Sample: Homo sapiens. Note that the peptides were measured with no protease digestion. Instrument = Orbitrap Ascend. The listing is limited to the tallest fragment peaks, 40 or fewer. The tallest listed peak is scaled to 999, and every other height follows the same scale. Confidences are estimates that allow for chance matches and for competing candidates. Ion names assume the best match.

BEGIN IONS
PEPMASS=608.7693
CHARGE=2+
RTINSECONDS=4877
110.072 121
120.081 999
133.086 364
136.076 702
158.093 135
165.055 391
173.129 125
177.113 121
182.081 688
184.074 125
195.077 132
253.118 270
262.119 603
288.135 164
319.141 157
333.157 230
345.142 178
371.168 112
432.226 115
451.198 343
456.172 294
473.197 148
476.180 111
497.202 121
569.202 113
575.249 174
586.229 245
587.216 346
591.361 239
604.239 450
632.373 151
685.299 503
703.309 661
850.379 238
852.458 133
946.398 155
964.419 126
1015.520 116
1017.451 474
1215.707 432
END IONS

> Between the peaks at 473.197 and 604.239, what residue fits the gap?
They sit 131.042 apart, and that matches methionine (M) (residue mass 131.040).

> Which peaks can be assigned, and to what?
120.081 imm(F)
136.076 imm(Y)
182.081 y1
703.309 b6
262.119 int FN
685.299 b6-H2O
1017.451 b9-H2O
604.239 b5
587.216 b5-NH3
456.172 b4-NH3
253.118 y2
586.229 b5-H2O
850.379 b7
333.157 int FNA
345.142 b3
473.197 b4
964.419 b8
497.202 y4-NH3
432.226 int VFNA
476.180 int TDQM

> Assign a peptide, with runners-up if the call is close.
1. QTDQMVFNAY	0.99

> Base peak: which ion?
The ion observed at m/z 120.081 is imm(F). It represents the immonium ion of phenylalanine.

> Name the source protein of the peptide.
Charged multivesicular body protein 7 (CHMP7, Q8WUX9), residues 316 to 325.

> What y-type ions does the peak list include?
y1 and y2.

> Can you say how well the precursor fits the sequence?
The calculated m/z is 608.7688, so the error is +0.8 ppm.